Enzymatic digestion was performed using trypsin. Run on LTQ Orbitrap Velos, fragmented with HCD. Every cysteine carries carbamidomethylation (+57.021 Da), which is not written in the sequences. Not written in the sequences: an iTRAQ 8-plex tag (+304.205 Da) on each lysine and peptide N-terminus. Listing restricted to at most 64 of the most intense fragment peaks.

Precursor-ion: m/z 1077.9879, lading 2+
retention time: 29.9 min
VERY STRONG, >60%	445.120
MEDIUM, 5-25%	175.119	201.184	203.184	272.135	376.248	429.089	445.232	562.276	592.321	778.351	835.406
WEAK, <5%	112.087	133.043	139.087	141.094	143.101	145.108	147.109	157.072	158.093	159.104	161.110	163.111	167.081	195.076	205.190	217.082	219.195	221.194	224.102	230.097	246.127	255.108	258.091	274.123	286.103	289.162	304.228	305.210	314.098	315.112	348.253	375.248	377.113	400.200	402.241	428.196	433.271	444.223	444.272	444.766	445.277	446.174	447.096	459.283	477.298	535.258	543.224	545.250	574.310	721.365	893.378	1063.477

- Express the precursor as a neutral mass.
  Neutral mass: 2153.961 Da; formula: (m/z − 1.00728) × 2.

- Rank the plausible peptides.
  ATDENPCGIDSECINR
How sure: 99%

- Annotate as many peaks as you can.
  112.087  imm(R-NH3)
133.043  imm(C(cam))
158.093  y1-NH3
175.119  y1
272.135  y2-NH3
289.162  y2
305.210  tag ion
315.112  internal-PCG
348.253  a1
376.248  b1
377.113  internal-SEC
402.241  y3
428.196  internal-PCGI
446.174  internal-CGID
459.283  b2-H2O
477.298  b2
543.224  internal-PCGID
545.250  y4-NH3
562.276  y4
574.310  b3-H2O
592.321  b3
721.365  b4
778.351  y6
835.406  b5
893.378  y7
1063.477  y9

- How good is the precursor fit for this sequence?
  The m/z calculates to 1077.9885, so the error is -0.6 ppm.

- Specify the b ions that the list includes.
  b1, b2, b3, b4 and b5.

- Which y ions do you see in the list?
  y1, y2, y3, y4, y6, y7 and y9.